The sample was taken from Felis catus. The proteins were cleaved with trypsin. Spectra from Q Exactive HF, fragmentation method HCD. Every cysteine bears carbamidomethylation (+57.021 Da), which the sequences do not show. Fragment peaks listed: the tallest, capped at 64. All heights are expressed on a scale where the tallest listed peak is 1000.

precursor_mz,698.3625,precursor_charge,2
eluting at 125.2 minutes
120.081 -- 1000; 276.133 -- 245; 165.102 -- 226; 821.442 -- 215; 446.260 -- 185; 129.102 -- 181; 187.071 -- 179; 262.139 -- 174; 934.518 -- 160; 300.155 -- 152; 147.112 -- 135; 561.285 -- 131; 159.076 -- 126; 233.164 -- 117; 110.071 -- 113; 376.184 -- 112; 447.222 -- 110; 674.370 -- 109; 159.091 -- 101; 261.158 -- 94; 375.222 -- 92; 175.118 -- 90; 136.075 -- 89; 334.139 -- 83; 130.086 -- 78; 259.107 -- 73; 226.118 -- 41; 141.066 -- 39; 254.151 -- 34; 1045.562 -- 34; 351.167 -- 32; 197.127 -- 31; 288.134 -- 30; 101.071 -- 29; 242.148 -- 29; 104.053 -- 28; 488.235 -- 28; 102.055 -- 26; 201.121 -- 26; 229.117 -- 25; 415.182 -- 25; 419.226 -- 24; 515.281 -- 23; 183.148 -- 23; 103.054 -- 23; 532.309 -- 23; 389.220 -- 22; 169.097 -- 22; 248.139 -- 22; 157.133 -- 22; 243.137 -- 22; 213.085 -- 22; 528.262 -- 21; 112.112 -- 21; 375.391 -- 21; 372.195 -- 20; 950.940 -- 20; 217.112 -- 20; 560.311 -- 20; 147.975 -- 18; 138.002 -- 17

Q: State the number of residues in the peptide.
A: 12 residues.

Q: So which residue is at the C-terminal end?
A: K, lysine.

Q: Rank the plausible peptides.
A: GEFQLFLDALDK
Chance of being right: 99%

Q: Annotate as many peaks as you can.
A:
ion	m/z
Q immonium	101.071
E immonium	102.055
F immonium	120.081
y1-H2O	129.102
y1-NH3	130.086
y1	147.112
a2	159.076
b2	187.071
internal LD-CO	201.121
internal LD	229.117
internal LF-CO	233.164
internal QL	242.148
internal FQ-CO	248.139
internal LF	261.158
y2	262.139
internal FQ	276.133
internal LDA	300.155
b3	334.139
y3	375.222
internal FLD	376.184
internal FQL	389.220
internal DALD	415.182
y4	446.260
internal FLDA	447.222
y5	561.285
y6	674.370
y7	821.442
y8	934.518
y9-NH3	1045.562